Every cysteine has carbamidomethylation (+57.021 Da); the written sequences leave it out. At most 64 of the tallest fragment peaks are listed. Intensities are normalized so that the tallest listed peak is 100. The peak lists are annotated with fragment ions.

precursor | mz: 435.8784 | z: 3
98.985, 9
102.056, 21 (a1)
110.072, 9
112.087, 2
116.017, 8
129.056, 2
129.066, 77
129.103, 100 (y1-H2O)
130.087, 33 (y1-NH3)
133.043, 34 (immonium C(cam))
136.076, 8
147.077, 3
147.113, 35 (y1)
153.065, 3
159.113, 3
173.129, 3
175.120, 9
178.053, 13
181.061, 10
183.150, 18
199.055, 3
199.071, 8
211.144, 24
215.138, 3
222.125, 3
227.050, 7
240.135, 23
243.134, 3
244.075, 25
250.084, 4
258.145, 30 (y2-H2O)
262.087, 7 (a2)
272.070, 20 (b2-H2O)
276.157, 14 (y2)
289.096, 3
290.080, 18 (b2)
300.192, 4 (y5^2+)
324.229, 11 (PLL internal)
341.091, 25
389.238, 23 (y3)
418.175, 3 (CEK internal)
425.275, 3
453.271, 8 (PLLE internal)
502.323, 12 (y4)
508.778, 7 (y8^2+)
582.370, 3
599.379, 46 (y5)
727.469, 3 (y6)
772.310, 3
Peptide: ECCEKPLLEK
Assignment confidence: very strong, 99%
Formula: C54H92N14O19S2
Monoisotopic mass: 1304.6105 Da
Error: +2.2 ppm
Bonds covered: 7 of 9
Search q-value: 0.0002
Taxon: Homo sapiens
Stretches of unproven order: E1-C2, C3-E4

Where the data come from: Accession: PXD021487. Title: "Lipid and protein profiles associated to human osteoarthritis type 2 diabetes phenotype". In terms of species, the sample is from Homo sapiens. Recorded for this sample: material: cartilage; clinical group: osteoarthritis. The peptides result from digestion with trypsin. Instrument used: Q Exactive. Fragmentation used: HCD.